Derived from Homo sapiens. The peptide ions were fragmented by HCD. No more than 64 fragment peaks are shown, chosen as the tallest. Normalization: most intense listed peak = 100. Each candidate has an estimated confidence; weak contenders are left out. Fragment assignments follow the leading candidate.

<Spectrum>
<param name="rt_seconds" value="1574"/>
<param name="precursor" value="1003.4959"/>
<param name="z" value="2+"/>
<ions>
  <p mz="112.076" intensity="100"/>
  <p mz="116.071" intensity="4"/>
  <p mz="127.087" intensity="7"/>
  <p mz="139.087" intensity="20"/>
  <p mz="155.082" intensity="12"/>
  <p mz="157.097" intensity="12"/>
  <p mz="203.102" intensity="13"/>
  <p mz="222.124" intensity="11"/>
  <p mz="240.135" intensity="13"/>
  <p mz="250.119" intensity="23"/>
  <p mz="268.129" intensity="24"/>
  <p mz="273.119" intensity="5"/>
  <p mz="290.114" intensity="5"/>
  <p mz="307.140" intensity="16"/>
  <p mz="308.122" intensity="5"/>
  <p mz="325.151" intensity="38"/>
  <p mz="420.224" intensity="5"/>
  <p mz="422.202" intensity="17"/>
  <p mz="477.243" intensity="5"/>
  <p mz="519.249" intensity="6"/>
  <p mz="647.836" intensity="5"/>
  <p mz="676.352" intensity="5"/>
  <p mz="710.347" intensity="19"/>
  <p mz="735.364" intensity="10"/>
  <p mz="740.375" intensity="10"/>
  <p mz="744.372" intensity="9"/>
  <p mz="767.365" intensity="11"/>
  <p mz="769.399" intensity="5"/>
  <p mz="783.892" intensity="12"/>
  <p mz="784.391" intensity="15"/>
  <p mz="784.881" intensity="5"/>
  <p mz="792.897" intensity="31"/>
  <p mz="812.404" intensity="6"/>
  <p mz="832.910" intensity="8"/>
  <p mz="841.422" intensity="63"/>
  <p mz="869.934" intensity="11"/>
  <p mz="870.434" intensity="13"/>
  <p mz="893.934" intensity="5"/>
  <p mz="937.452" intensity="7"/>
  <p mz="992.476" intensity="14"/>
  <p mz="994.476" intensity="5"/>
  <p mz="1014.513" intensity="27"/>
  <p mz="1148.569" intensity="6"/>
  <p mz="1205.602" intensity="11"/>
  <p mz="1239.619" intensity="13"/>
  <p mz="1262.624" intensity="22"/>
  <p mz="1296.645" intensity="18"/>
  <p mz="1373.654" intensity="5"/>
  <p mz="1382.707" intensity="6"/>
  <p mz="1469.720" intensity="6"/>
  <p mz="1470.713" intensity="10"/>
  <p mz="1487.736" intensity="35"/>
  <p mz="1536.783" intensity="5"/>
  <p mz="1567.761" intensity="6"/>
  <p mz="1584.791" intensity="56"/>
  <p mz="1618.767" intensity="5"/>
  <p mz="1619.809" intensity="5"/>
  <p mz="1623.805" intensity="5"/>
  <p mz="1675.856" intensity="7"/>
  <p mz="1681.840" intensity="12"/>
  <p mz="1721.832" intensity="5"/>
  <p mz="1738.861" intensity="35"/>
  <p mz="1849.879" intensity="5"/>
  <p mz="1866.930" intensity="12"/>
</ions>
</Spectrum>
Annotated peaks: 112.076 = a1, 116.071 = y1, 127.087 = int. GP-CO, 155.082 = int. GP, 203.102 = y2, 240.135 = a2, 250.119 = b2-H2O, 268.129 = b2, 273.119 = int. GQS, 307.140 = b3-H2O, 308.122 = b3-NH3, 325.151 = b3, 420.224 = int. PPPQ, 422.202 = b4, 477.243 = int. PPPQG, 710.347 = y7, 735.364 = y15-H2O 2+, 744.372 = b7, 767.365 = y8, 783.892 = y16-H2O 2+, 784.391 = y16-NH3 2+, 792.897 = y16 2+, 832.910 = y17-NH3 2+, 841.422 = y17 2+, 869.934 = y18 2+, 870.434 = y18 2+ M+1, 893.934 = b18-NH3 2+, 937.452 = b19-NH3 2+, 992.476 = y10, 1014.513 = b10, 1205.602 = y12, 1239.619 = b12, 1262.624 = y13, 1296.645 = b13, 1373.654 = y14-NH3, 1469.720 = y15-H2O, 1470.713 = y15-NH3, 1487.736 = y15, 1567.761 = y16-NH3, 1584.791 = y16, 1681.840 = y17, 1721.832 = y18-NH3, 1738.861 = y18, 1849.879 = y19-NH3, 1866.930 = y19
Sequence: [Acetyl]-PQGPPPQGGRPQGPPQGQSP
Posterior probability: 99%
Modifications: acetylation on the N-terminus; Molecular formula: C86H132N28O28; Precursor error: +0.3 ppm; Matched intensity: 86%; Organism: Homo sapiens; Precursor neutral mass: 2004.977 Da